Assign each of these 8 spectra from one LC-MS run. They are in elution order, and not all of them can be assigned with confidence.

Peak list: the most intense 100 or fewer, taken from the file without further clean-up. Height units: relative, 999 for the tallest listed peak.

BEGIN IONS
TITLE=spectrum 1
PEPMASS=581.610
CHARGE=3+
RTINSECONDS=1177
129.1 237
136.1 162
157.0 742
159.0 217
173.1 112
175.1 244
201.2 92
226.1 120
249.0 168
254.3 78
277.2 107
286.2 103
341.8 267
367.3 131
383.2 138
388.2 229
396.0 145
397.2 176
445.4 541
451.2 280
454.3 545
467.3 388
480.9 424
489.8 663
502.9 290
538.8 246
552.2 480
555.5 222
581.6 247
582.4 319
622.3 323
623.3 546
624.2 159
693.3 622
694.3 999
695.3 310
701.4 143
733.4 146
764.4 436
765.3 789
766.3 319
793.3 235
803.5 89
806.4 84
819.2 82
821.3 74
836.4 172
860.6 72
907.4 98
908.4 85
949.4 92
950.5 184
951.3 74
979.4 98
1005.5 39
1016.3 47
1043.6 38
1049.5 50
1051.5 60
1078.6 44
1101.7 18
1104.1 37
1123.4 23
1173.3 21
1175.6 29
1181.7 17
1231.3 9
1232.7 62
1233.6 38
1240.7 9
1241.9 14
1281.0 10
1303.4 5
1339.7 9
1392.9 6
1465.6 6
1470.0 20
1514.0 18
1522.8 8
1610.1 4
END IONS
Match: TGSQHGPQNAAAATFQ(+0.98)R
Reliability: fairly confident
Assignments:
| m/z | ion |
|---|---|
| 159.0 | b(2) |
| 175.1 | y(1) |
| 226.1 | y(3)^2 |
| 286.2 | y(2)-18 |
| 383.2 | y(7)^2 |
| 388.2 | b(8)-18^2 |
| 397.2 | b(8)^2 |
| 445.4 | b(9)-18^2 |
| 451.2 | y(3) |
| 454.3 | b(9)^2 |
| 480.9 | b(10)-18^2 |
| 489.8 | b(10)^2 |
| 552.2 | y(4) |
| 623.3 | y(5) |
| 624.2 | y(5) 13C |
| 694.3 | y(6) |
| 695.3 | y(6) 13C |
| 765.3 | y(7) |
| 766.3 | y(7) 13C |
| 793.3 | b(8) |
| 821.3 | y(16)^2 |
| 836.4 | y(8) |
| 907.4 | b(9) |
| 950.5 | y(9) |
| 951.3 | y(9) 13C |
| 1049.5 | b(11) |
| 1078.6 | y(10) |
| 1175.6 | y(11) |
| 1232.7 | y(12) |
| 1233.6 | y(12) 13C |

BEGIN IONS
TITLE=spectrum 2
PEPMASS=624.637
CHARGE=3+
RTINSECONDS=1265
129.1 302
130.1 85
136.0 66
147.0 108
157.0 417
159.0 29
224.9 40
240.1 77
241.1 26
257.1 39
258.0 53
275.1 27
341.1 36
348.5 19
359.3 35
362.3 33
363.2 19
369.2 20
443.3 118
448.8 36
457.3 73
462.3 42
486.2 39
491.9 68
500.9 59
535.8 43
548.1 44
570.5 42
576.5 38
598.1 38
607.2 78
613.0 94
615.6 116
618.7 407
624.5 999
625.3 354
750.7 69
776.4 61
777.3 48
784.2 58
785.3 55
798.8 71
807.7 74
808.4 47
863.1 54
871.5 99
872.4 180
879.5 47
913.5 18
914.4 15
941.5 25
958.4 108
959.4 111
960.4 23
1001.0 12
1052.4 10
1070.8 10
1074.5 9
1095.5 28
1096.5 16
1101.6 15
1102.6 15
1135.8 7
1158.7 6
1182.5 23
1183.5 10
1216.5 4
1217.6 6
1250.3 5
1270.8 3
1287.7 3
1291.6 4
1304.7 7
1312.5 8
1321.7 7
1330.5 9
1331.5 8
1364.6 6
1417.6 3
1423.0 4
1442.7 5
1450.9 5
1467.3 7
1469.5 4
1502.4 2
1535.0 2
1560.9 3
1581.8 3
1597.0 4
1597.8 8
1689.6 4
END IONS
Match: KENGLFSHSSFSSTSQK at M+1
Reliability: confident
Assignments:
| m/z | ion |
|---|---|
| 129.1 | y(1)-18 |
| 147.0 | y(1) |
| 240.1 | b(2)-18 |
| 257.1 | y(2)-18 |
| 258.0 | b(2) |
| 275.1 | y(2) |
| 362.3 | y(3) |
| 457.3 | b(8)^2 |
| 491.9 | b(9)-18^2 |
| 548.1 | y(10)^2 |
| 618.7 | precursor-18^3 |
| 750.7 | y(14)^2 |
| 776.4 | b(7) |
| 784.2 | y(7) |
| 807.7 | y(15)^2 |
| 871.5 | y(8) or y(16)^2 |
| 913.5 | b(8) |
| 941.5 | y(9)-17 |
| 958.4 | y(9) |
| 1095.5 | y(10) |
| 1096.5 | y(10) 13C |
| 1182.5 | y(11) |
| 1183.5 | y(11) 13C |
| 1312.5 | y(12)-17 |
| 1442.7 | y(13) |

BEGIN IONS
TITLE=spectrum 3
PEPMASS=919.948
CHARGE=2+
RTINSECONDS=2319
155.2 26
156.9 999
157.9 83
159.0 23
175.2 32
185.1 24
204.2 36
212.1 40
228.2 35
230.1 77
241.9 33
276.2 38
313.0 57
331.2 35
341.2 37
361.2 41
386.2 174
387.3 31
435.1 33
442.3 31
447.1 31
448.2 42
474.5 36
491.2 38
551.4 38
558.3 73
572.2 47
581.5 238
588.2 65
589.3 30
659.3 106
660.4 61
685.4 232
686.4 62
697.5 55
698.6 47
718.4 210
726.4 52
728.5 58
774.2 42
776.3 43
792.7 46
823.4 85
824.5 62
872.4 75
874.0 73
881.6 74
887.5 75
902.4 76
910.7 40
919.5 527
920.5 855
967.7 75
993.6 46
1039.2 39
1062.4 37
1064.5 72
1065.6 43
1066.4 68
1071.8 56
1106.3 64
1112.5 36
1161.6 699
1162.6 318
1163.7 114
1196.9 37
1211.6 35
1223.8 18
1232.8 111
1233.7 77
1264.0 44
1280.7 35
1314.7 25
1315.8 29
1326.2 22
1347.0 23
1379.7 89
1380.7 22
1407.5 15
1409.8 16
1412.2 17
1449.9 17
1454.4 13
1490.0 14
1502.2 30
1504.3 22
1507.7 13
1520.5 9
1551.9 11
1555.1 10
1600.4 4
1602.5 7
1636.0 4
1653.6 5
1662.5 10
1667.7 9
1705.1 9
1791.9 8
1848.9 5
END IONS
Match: SAATQM(+15.99)APPSGPPATAPGGR at M+1
Reliability: confident
Assignments:
| m/z | ion |
|---|---|
| 175.2 | y(1) |
| 212.1 | b(3)-18 |
| 230.1 | b(3) |
| 331.2 | b(4) |
| 386.2 | y(4) |
| 387.3 | y(4) 13C |
| 442.3 | b(5)-17 |
| 558.3 | y(6) |
| 581.5 | y(13)^2 |
| 588.2 | b(6)-18 |
| 659.3 | b(7)-18 |
| 726.4 | y(8) |
| 823.4 | y(9) |
| 967.7 | y(11) |
| 1064.5 | y(12) |
| 1065.6 | y(12) 13C |
| 1112.5 | b(12) |
| 1161.6 | y(13) |
| 1162.6 | y(13) 13C |
| 1232.8 | y(14) |
| 1233.7 | y(14) 13C |
| 1280.7 | b(14) |
| 1379.7 | y(15) |
| 1380.7 | y(15) 13C |

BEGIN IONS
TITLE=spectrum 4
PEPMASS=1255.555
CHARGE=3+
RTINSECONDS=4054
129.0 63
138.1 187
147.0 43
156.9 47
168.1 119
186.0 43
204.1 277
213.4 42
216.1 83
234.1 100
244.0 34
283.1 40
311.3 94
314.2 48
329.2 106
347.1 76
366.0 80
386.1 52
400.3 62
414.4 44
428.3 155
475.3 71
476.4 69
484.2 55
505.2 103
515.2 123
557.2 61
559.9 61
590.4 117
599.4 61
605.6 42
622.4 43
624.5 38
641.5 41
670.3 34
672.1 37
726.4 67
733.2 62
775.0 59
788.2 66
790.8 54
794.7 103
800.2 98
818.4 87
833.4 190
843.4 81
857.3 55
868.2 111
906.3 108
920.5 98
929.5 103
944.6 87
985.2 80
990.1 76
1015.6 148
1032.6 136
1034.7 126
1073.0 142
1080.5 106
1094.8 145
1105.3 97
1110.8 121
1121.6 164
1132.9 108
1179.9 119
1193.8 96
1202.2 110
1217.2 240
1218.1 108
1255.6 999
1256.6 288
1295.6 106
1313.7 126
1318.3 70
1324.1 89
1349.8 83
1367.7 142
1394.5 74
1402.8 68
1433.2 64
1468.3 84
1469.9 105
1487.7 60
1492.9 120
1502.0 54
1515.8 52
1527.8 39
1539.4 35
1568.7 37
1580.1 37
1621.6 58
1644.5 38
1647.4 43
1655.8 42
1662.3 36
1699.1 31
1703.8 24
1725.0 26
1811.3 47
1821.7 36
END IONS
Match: QSLVPAHPMAPPS(+79.97)PSTTSSNNNSSSSSNSGWDQLSK
Reliability: doubtful
Next best: QSLVPAHPMAPPSPS(+79.97)TTSSNNNSSSSSNSGWDQLSK - doubtful; QSLVPAHPMAPPSPSTTSS(+79.97)NNNSSSSSNSGWDQLSK - doubtful; QSLVPAHPMAPPSPSTTS(+79.97)SNNNSSSSSNSGWDQLSK - doubtful
Localization is not certain.
Assignments (best match):
| m/z | ion |
|---|---|
| 147.0 | y(1) |
| 216.1 | b(2) |
| 234.1 | y(2) |
| 311.3 | b(3)-18 |
| 329.2 | b(3) |
| 400.3 | a(4) |
| 428.3 | b(4) |
| 475.3 | y(4) |
| 590.4 | y(5) |
| 833.4 | y(7) |
| 920.5 | y(8) |
| 1015.6 | b(10)-17 |
| 1032.6 | b(10) |
| 1034.7 | b(20)^2 or y(9) |
| 1094.8 | y(21)^2 |
| 1121.6 | y(10) |
| 1295.6 | y(12) |
| 1313.7 | b(26)-18^2 |
| 1318.3 | y(26)-98^2 |
| 1402.8 | y(27)^2 |
| 1468.3 | y(28)^2 |
| 1469.9 | y(14) |
| 1539.4 | b(31)-98^2 |

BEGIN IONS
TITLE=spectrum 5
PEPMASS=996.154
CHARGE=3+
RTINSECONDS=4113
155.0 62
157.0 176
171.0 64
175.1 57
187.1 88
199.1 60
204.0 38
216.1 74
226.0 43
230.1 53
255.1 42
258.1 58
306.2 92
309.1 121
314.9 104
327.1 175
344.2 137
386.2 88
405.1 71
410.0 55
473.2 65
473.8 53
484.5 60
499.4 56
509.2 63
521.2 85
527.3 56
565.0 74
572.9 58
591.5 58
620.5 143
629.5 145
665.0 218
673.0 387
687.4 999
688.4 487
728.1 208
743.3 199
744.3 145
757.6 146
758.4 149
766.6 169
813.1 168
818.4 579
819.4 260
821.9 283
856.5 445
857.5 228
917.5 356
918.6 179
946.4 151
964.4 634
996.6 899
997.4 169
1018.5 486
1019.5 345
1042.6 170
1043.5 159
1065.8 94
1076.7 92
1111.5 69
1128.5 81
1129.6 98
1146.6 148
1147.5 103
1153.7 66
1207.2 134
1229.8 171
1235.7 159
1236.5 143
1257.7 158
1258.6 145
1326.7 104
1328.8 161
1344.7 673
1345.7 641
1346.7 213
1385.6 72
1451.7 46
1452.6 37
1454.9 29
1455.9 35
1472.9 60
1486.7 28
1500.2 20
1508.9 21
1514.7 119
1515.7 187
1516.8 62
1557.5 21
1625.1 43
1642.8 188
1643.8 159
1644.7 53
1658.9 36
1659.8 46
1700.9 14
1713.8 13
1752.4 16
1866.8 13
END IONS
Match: GPGDRFIIGESQAGEQPTQTVMPGQVMR
Reliability: confident
Assignments:
| m/z | ion |
|---|---|
| 155.0 | b(2) |
| 175.1 | y(1) |
| 306.2 | y(2) |
| 309.1 | b(4)-18 |
| 327.1 | b(4) |
| 344.2 | y(6)^2 |
| 405.1 | y(3) |
| 629.5 | b(12)^2 |
| 665.0 | b(13)^2 |
| 673.0 | y(12)^2 |
| 687.4 | y(6) |
| 688.4 | y(6) 13C |
| 743.3 | b(7) |
| 813.1 | b(16)-18^2 |
| 818.4 | y(7) |
| 819.4 | y(7) 13C |
| 821.9 | b(16)^2 |
| 856.5 | b(8) |
| 857.5 | b(8) 13C |
| 917.5 | y(8) |
| 918.6 | y(8) 13C |
| 964.4 | y(18)-18^2 or y(18)-17^2 |
| 1018.5 | y(9) |
| 1019.5 | y(9) 13C |
| 1042.6 | b(10) |
| 1111.5 | b(11)-18 |
| 1128.5 | y(10)-18 |
| 1129.6 | b(11) |
| 1146.6 | y(10) |
| 1147.5 | y(10) 13C |
| 1257.7 | b(12) |
| 1258.6 | b(12) 13C |
| 1326.7 | y(12)-18 |
| 1328.8 | b(13) |
| 1344.7 | y(12) |
| 1345.7 | y(12) 13C |
| 1385.6 | b(14) |
| 1454.9 | y(13)-18 |
| 1514.7 | b(15) |
| 1642.8 | b(16) |
| 1643.8 | b(16) 13C |
| 1658.9 | y(15) |

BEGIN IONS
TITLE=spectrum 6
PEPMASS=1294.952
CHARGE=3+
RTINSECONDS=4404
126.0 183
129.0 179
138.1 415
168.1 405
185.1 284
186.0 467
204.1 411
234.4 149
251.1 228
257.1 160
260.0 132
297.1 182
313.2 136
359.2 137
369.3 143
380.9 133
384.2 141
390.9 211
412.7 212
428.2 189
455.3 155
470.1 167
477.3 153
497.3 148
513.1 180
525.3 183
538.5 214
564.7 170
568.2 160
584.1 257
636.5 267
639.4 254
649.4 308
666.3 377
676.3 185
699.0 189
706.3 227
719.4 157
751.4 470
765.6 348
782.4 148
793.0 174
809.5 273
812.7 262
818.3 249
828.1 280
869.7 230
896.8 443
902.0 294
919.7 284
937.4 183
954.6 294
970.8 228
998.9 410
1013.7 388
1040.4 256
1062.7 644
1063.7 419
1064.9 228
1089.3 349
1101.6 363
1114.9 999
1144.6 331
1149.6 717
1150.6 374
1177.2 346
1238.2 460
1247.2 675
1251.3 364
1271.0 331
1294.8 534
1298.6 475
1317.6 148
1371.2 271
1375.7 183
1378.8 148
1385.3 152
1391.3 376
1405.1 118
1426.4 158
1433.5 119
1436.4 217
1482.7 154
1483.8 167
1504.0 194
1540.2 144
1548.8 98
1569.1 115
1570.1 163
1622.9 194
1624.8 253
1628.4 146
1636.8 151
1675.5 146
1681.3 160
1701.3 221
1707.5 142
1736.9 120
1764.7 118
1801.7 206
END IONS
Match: ALAQLAAQHSQSGSTTTSSWDMGSTTQSPSLVQYDLK
Reliability: fairly confident
Assignments:
| m/z | ion |
|---|---|
| 185.1 | b(2) |
| 384.2 | b(4) |
| 497.3 | b(5) |
| 538.5 | y(4) |
| 639.4 | b(7) |
| 666.3 | y(5) |
| 765.6 | y(6) |
| 812.7 | y(15)^2 |
| 1062.7 | y(9) |
| 1063.7 | y(9) 13C |
| 1101.6 | b(11)-18 |
| 1149.6 | y(10) |
| 1150.6 | y(10) 13C |
| 1378.8 | y(12) |
| 1548.8 | y(14)-18 |
| 1622.9 | y(30)^2 |
| 1636.8 | b(17)-17 |
| 1736.9 | y(16)-18 |

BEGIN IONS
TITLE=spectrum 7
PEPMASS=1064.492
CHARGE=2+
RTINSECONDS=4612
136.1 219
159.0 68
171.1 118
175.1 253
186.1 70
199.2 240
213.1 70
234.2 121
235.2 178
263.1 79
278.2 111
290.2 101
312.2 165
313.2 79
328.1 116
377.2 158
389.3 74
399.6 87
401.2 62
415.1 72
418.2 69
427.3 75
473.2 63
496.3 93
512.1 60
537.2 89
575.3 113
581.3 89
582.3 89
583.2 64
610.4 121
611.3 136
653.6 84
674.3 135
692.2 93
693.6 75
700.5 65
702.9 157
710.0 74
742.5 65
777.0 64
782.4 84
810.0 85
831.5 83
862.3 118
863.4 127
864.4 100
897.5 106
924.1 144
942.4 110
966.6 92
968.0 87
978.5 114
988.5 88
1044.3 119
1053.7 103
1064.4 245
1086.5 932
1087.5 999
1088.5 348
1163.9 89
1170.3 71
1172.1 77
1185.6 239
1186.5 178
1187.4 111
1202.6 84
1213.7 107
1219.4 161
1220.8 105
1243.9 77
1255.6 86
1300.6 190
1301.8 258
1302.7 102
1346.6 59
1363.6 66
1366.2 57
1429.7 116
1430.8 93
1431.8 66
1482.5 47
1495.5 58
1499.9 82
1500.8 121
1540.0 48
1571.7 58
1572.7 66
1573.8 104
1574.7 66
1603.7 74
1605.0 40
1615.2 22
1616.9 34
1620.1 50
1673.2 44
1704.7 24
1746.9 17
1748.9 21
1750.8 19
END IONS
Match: VYNFCAQ(+0.98)DVPSAQQWVDR at M+1
Reliability: fairly confident
Assignments:
| m/z | ion |
|---|---|
| 136.1 | Y immonium |
| 159.0 | W immonium |
| 175.1 | y(1) |
| 235.2 | a(2) |
| 263.1 | b(2) |
| 290.2 | y(2) |
| 377.2 | b(3) |
| 389.3 | y(3) |
| 496.3 | a(4) |
| 575.3 | y(4) |
| 610.4 | b(5)-17 |
| 831.5 | y(6) |
| 942.4 | b(8) |
| 1086.5 | y(9) |
| 1185.6 | y(10) |
| 1186.5 | y(10) 13C |
| 1300.6 | y(11) |
| 1429.7 | y(12) |
| 1430.8 | y(12) 13C |
| 1500.8 | y(13) |
| 1603.7 | y(14) |
| 1750.8 | y(15) |

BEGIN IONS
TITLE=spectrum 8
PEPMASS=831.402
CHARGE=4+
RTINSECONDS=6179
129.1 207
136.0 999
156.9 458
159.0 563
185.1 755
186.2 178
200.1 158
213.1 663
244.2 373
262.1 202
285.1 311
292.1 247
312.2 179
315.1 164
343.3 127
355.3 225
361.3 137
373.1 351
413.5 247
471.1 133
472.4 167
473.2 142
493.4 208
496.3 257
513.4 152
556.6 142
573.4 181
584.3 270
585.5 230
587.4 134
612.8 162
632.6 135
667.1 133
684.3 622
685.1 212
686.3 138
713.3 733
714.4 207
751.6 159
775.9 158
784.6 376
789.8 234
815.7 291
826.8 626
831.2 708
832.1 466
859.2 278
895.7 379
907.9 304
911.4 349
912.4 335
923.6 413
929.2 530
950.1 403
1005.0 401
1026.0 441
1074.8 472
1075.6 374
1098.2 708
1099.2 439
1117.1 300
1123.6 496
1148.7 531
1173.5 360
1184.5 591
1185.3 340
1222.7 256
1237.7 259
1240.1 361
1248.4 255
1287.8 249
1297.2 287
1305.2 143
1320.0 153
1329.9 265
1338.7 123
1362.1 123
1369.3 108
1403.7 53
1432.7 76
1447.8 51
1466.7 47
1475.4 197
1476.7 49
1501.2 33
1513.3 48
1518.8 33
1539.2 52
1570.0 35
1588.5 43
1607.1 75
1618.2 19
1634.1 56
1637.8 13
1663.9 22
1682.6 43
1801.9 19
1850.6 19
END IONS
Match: HFGELEIQATWYEKLHEWEDALVAYDK at M+2
Reliability: fairly confident
Next best: HFGELEIQ(+0.98)ATWYEKLHEWEDALVAYDK at M+1 - doubtful
The 1 Da shift has two readings: isotope or deamidation.
Assignments (best match):
| m/z | ion |
|---|---|
| 556.6 | a(5) |
| 573.4 | y(14)^3 |
| 859.2 | y(14)^2 |
| 923.6 | y(15)^2 or b(15)^2 |
| 1026.0 | b(9) |
| 1098.2 | y(17)^2 |
| 1148.7 | y(18)^2 |
| 1184.5 | y(19)^2 |
| 1248.4 | y(20)^2 |
| 1369.3 | y(22)^2 |

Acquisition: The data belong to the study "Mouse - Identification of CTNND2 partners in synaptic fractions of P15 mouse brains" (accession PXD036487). Organism of origin: Mus musculus. Sample conditions: strain: Swiss; material: brain synaptic membrane fraction; time: postnatal day 15. Digestion: trypsin. These are HCD spectra acquired on Orbitrap Fusion. The fragment scans are low resolution (about ±0.5 m/z).